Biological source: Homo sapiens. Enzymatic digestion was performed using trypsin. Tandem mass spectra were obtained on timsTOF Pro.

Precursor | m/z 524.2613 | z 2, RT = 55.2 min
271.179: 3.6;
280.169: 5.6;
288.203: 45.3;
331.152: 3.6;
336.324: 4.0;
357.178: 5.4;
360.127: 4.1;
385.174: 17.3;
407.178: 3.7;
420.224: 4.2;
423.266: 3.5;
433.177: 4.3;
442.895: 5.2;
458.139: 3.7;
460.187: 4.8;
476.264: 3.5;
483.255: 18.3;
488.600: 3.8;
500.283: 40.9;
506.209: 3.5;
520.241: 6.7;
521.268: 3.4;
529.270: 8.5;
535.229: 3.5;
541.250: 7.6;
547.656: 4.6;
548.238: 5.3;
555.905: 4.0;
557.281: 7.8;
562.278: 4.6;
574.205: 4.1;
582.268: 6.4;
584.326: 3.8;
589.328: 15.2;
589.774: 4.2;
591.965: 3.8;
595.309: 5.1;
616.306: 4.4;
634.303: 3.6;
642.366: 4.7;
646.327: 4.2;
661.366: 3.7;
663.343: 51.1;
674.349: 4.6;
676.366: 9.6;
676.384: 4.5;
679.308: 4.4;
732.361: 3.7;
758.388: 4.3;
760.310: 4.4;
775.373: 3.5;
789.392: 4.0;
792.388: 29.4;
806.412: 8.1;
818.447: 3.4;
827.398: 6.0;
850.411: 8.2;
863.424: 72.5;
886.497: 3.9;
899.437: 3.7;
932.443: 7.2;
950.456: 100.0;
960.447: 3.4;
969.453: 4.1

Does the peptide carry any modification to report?
No reportable modification.

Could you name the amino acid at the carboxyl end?
Arginine (R).

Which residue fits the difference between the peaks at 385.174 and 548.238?
Peak-to-peak difference 163.064; matches tyrosine (Y), residue mass 163.063.

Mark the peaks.
y8 950.456; y7 863.424; y5 663.343; y2 288.203; y4 500.283; y6 792.388; y4-NH3 483.255; b4 385.174; y8-H2O 932.443; a5 520.241; a4 357.178; b5 548.238; b7 760.310; y5-NH3 646.327; y2-NH3 271.179; y6-NH3 775.373

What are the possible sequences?
PSAEYPDLR (high, 99%)

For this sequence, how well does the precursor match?
Calc. m/z 524.2589, error +4.6 ppm.

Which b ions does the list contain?
b4, b5 and b7.

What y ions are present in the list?
y2, y4, y5, y6, y7 and y8.